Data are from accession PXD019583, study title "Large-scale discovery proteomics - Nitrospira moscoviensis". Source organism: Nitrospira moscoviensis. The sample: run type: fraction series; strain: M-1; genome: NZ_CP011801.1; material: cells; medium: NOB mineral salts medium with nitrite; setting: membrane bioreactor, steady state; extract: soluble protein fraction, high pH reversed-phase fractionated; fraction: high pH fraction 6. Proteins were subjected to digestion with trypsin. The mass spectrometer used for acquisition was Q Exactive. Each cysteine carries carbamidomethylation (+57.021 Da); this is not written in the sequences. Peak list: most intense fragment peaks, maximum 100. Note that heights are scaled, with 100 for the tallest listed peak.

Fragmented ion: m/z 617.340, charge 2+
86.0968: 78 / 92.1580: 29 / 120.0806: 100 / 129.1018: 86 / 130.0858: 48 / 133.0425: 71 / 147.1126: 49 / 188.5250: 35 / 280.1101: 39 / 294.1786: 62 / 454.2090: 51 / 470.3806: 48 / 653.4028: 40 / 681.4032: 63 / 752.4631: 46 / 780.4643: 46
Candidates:
#1 LRQPSVVCFK [fairly confident, 90%]
Mods: only the fixed ones | Calculated monoisotopic mass: 1232.6700 Da | Intensity explained: 78% | Cleavages seen: 4 of 9 | Source protein: TniQ domain-containing protein (NITMOv2_0117, A0A0K2G7H6) | Organism: Nitrospira moscoviensis | Observed mass: 1232.665 Da | Order not fixed by the main ion series: L1-V6
Ions assigned: Imm-L/I at 86.10; Imm-F at 120.08; y1-H2O at 129.10; y1-NH3 at 130.09; Imm-C(cam) at 133.04; y1 at 147.11; y2 at 294.18; y3 at 454.21; a6 at 653.40; b6 at 681.40; b7 at 780.46